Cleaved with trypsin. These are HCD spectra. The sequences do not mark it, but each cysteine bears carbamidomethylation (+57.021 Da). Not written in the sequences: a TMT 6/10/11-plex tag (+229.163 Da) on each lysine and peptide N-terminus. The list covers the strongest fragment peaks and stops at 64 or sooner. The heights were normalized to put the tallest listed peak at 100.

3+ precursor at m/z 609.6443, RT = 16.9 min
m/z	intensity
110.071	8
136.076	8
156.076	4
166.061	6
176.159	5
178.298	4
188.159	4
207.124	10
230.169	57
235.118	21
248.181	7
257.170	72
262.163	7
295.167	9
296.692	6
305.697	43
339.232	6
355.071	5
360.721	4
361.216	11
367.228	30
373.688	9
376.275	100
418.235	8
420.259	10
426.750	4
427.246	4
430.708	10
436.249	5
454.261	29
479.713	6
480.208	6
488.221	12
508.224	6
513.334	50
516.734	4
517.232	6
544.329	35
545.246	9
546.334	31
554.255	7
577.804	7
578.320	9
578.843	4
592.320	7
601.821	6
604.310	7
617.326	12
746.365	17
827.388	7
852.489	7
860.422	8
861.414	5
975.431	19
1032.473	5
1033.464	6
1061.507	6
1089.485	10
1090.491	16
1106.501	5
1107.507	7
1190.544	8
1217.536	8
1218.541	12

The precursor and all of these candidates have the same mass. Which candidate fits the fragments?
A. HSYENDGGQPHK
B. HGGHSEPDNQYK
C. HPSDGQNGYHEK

Answer: A

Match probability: 0.99
Identified fragments: {"imm H": 110.071, "imm Y": 136.076, "internal PH-CO": 207.124, "cleaved tag": 230.169, "internal PH": 235.118, "y2 2+": 257.170, "y3 2+": 305.697, "a1": 339.232, "y4-NH3 2+": 361.216, "b1": 367.228, "b4 2+": 373.688, "y1": 376.275, "y6-NH3 2+": 418.235, "y6 2+": 426.750, "b5 2+": 430.708, "b2-H2O": 436.249, "b2": 454.261, "b6-NH3 2+": 479.713, "b6 2+": 488.221, "b7-NH3 2+": 508.224, "y2": 513.334, "b7 2+": 516.734, "b8 2+": 545.246, "b3": 617.326, "b4": 746.365, "y6": 852.489, "b5": 860.422, "b6": 975.431, "b7": 1032.473, "b8": 1089.485, "b9": 1217.536, "b9 isotope": 1218.541}